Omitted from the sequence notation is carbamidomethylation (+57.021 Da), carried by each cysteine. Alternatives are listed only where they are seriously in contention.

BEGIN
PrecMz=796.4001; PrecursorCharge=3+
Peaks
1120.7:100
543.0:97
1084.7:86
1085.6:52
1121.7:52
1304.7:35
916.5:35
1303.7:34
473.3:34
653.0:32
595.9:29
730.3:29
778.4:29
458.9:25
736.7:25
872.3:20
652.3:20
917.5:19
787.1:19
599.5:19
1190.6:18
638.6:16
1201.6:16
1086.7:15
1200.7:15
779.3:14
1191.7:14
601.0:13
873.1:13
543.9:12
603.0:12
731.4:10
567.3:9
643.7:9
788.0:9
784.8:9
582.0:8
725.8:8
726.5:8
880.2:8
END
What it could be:
1. VAGHTIFDDYALPAPSSEQLQK: 90%
Elemental formula: C107H163N27O35; Calculated monoisotopic mass: 2386.1805 Da; Error: -0.8 ppm; Cleavages seen: 6 of 21; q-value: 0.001; Source protein: tRNA pseudouridine(55) synthase (CHLRE_12g506900v5, A0A2K3D2W1); Protein positions: 54-75; Taxon: Chlamydomonas reinhardtii; Order not fixed by the main ion series: V1-F7, D8-A11, P13-A14, E18-K22
Peak labels:
543.0: y10 2+
1084.7: y10
1085.6: y10 isotope
1304.7: b12 isotope
916.5: y8
1303.7: b12
595.9: b11 2+
458.9: y8 2+
736.7: b14 2+
872.3: b17 2+
652.3: b12 2+
917.5: y8 isotope
599.5: y11 2+
1190.6: b11
1191.7: b11 isotope
643.7: b12-H2O 2+
784.8: b15 2+
726.5: b7

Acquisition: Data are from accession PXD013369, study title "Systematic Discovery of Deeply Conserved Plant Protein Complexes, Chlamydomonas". The sample analysed here came from Chlamydomonas reinhardtii. Experimental condition: run type: fraction series; strain: UTEX 2337 (cell wall-less); material: whole cells; extract: nuclear extract (CelLytic PN kit); method: size exclusion fractionation (BioSep-SEC-s4000), Orbitrap Fusion; fraction: 27. Cleaved with trypsin. Low-resolution MS/MS; allow 0.5 m/z on fragment masses.